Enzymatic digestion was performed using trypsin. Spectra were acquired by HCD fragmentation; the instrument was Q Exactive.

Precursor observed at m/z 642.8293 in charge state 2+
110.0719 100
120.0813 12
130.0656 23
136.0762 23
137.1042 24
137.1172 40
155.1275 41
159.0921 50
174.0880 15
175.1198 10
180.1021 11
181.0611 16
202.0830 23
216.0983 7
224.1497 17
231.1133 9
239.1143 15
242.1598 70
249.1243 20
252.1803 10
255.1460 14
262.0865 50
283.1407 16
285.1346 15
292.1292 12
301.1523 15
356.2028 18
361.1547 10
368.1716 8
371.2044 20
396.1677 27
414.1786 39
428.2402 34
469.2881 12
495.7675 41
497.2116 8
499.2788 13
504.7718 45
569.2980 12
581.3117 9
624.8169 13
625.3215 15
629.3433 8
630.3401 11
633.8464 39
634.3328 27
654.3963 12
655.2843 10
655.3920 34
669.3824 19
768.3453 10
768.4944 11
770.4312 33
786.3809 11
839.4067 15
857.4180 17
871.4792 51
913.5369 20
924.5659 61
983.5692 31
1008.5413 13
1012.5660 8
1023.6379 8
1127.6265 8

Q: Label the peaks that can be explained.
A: imm. H at 110.0719, imm. F at 120.0813, y1-H2O at 137.1172, y1 at 155.1275, imm. W at 159.0921, y2-H2O at 224.1497, int HT at 239.1143, y2 at 242.1598, a2 at 249.1243, int FH at 285.1346, b3-H2O at 396.1677, b3 at 414.1786, y3 at 428.2402, y9-H2O²⁺ at 495.7675, b4-H2O at 497.2116, y4 at 499.2788, y9²⁺ at 504.7718, y10-H2O²⁺ at 569.2980, b6-H2O at 655.2843, y6 at 669.3824, y7 at 770.4312, b7 at 786.3809, b8-H2O at 839.4067, b8 at 857.4180, y8 at 871.4792, y9 at 1008.5413

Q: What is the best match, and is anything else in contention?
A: EFHTTGLAWSK[+8.0142] (firm)